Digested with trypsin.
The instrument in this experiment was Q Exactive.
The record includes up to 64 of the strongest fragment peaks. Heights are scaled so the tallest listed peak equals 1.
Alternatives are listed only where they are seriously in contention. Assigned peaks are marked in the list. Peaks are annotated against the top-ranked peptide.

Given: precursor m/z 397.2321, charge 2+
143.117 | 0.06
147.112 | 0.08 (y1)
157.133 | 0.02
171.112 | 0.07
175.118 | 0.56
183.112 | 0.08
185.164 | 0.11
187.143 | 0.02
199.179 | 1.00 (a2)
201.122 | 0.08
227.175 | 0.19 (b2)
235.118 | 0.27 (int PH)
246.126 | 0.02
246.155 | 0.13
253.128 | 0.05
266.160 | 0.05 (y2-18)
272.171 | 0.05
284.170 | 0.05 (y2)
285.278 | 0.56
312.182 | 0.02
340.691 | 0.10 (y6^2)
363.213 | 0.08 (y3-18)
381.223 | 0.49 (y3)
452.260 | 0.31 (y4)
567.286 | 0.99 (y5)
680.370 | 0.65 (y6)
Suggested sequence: ILDAPHK
Probability: 95%
Not ruled out: none
Modified residues: none
Theoretical neutral mass: 792.4494 Da
Mass error: +0.3 ppm
Matched intensity: 70%
Bonds covered: 6 of 6
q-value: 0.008
Observed mass: 792.450 Da